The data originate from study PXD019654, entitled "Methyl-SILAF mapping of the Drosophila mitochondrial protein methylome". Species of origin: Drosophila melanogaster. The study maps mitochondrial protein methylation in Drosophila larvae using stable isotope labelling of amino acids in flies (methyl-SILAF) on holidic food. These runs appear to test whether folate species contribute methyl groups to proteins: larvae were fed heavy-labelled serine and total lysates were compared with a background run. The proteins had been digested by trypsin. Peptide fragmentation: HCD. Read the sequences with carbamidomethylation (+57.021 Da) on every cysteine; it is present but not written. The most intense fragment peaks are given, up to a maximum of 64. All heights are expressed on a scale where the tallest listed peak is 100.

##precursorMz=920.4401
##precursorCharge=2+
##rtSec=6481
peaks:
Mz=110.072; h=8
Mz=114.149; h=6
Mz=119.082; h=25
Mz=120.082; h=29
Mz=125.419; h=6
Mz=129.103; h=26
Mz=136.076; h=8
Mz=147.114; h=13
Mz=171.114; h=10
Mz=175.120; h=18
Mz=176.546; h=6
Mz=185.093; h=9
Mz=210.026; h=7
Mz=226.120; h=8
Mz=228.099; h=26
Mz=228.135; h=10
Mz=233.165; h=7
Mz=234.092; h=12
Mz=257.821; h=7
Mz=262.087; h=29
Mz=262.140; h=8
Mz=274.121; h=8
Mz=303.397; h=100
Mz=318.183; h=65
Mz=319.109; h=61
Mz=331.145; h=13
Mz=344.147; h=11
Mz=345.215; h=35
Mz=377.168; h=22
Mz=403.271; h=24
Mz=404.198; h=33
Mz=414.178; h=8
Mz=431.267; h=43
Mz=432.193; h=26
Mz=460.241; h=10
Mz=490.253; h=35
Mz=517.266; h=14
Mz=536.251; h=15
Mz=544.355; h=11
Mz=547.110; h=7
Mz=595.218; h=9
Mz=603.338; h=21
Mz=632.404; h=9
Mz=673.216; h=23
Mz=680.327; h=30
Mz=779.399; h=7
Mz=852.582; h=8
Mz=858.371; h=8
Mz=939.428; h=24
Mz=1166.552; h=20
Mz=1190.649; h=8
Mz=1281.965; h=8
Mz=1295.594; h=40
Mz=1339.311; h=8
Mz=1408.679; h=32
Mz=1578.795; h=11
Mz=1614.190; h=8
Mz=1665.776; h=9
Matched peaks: 147.11 -> y_1, 345.22 -> y_3, 460.24 -> y_4, 517.27 -> y_5, 680.33 -> y_6, 779.40 -> y_7, 939.43 -> y_8, 1166.55 -> y_10, 1295.59 -> y_11, 1408.68 -> y_12, 1578.80 -> y_14, 262.09 -> b_2, 319.11 -> b_3, 432.19 -> b_4, 129.10 -> y_1-H2O, 414.18 -> b_4-H2O, 234.09 -> a_2, 404.20 -> a_4, 331.15 -> int(CGI), 136.08 -> immonium Y
Possible sequences:
- TCGIIENICVYGDPTK (very strong)
Formula: C78H126N20O27S2
Precursor error: +6.2 ppm
Cleavages seen: 12 of 15
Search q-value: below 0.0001
Neutral mass: 1838.866 Da